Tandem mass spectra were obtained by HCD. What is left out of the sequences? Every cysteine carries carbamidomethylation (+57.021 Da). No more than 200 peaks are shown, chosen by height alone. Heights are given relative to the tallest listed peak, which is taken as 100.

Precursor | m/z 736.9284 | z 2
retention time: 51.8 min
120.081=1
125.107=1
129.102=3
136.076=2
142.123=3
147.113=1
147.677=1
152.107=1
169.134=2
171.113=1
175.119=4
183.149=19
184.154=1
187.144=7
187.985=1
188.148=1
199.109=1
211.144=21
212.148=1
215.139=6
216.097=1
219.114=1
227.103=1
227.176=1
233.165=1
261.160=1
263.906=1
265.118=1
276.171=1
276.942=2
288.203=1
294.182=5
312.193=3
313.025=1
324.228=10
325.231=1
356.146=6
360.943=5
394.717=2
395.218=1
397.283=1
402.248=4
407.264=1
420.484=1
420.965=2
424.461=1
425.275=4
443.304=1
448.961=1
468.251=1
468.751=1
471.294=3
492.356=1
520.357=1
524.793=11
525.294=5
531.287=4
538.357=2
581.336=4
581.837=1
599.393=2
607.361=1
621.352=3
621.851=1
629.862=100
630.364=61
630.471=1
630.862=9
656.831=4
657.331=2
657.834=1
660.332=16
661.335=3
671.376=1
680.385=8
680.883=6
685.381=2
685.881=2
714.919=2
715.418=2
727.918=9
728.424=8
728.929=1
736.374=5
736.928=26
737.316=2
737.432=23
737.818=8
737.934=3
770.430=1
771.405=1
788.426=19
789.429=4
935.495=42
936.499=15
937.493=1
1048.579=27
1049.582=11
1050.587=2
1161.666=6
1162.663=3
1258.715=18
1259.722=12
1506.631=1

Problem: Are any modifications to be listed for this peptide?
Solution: No.

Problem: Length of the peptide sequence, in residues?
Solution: Number of residues: 12.

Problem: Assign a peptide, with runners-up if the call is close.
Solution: LTPIIFKEENLR, probability 99%

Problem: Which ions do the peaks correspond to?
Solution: 629.86 is y10²⁺; 630.36 is y10²⁺ iso1; 935.50 is y7; 1048.58 is y8; 736.93 is precursor²⁺; 737.43 is precursor²⁺ iso1; 211.14 is int PI; 788.43 is y6; 183.15 is int PI-CO; 1258.72 is y10; 660.33 is y5; 936.50 is y7 iso1; 1259.72 is y10 iso1; 1049.58 is y8 iso1; 524.79 is y8²⁺; 324.23 is int PII; 630.86 is y10²⁺ iso2; 727.92 is precursor-H2O²⁺; 728.42 is precursor-H2O²⁺ iso1; 680.39 is y11²⁺; 187.14 is a2; 215.14 is b2; 680.88 is y11²⁺ iso1; 1161.67 is y9; 294.18 is b3-H2O; 525.29 is y8²⁺ iso1; 175.12 is y1; 425.28 is b4; 789.43 is y6 iso1; 531.29 is y4; 581.34 is y9²⁺; 402.25 is y3; 661.34 is y5 iso1; 737.93 is precursor²⁺ iso2; 1162.66 is y9 iso1; 471.29 is int PIIF; 621.35 is y10-NH3²⁺; 312.19 is b3; 394.72 is y6²⁺; 1050.59 is y8 iso2; 538.36 is b5; 599.39 is int PIIFK; 212.15 is int PI iso1; 728.93 is precursor-H2O²⁺ iso2; 581.84 is y9²⁺ iso1; 397.28 is a4; 468.25 is y7²⁺; 325.23 is int PII iso1; 621.85 is y10-NH3²⁺ iso1; 120.08 is immonium F; 468.75 is y7²⁺ iso1; 671.38 is y11-H2O²⁺; 184.15 is int PI-CO iso1; 771.41 is y6-NH3; 276.17 is int FK; 261.16 is int IF; 288.20 is y2; 233.17 is int IF-CO; 407.26 is b7²⁺; 395.22 is y6²⁺ iso1; 188.15 is a2 iso1; 227.18 is int II; 199.11 is int TP; 171.11 is int TP-CO

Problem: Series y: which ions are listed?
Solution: y1, y2, y3, y4, y5, y6, y7, y8, y9, y10 and y11.